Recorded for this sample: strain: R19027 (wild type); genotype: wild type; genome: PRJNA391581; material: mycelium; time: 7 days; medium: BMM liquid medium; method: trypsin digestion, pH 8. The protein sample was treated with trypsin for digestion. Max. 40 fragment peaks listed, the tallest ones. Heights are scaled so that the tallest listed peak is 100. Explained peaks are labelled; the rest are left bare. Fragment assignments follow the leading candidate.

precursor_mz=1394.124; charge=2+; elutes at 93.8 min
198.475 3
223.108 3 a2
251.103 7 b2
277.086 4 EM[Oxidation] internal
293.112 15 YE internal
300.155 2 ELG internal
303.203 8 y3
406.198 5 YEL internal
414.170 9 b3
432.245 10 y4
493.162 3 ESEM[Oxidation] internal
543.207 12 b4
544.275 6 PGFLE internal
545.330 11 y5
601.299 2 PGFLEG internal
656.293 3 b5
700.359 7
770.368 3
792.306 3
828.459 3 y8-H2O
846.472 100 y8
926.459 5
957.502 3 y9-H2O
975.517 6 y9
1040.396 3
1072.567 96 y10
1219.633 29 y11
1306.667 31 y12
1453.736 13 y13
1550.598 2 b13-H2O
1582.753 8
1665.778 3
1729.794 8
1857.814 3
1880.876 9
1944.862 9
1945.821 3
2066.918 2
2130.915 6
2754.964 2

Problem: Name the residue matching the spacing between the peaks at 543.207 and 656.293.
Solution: With a residue mass of 113.084, leucine or isoleucine (L/I) matches the gap of 113.086.

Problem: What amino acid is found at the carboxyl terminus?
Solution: Lysine, i.e. K.

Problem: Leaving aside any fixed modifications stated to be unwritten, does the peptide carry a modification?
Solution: Yes, specifically oxidation on M10.

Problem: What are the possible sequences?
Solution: SYYELGESEM[Oxidation]EFSFPEPGFLEGVK, 0.99

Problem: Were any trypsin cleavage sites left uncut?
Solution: None were missed.

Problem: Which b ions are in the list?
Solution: b2, b3, b4 and b5.